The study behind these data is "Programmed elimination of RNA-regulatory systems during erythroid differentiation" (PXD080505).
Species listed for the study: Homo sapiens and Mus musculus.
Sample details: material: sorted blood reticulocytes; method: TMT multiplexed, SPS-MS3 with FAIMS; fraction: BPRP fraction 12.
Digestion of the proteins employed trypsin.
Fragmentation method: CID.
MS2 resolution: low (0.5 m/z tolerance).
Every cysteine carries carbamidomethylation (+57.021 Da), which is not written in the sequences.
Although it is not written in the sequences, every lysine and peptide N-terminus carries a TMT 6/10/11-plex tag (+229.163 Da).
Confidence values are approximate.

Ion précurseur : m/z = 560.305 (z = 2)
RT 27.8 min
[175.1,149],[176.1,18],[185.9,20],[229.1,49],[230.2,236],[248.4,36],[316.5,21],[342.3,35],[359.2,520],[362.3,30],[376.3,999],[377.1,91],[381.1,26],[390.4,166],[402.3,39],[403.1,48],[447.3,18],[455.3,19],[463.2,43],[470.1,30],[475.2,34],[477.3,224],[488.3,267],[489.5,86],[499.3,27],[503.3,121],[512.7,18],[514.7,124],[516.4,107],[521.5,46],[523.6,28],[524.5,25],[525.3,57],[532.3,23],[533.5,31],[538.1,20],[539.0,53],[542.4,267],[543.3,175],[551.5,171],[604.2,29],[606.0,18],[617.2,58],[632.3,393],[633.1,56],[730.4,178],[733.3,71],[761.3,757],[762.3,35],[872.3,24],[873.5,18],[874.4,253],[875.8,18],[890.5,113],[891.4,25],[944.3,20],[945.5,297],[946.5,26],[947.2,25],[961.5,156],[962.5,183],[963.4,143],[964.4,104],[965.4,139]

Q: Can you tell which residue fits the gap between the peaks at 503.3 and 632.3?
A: Spacing 129.0 -> glutamate (E), residue mass 129.0.

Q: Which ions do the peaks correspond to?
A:
y1 +R: 175.1
y3 +LA: 359.2
y4 +E: 488.3
y6 +LE: 730.4
b1 +C: 390.4
b2 +L: 503.3
b3 +E: 632.3
b4 +E: 761.3
b5 +L: 874.4
b6 +A: 945.5
y2-17: 229.1
y3-17: 342.3
a1: 362.3
a4: 733.3
p-18(2+): 551.5
y4 isotope: 489.5
b3 isotope: 633.1
b4 isotope: 762.3
b6 isotope: 946.5

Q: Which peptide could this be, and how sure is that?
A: CLEELAR
Chance of being right: 0.99
Next best: none

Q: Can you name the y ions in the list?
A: y1, y3, y4 and y6.

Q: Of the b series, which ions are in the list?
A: b1, b2, b3, b4, b5 and b6.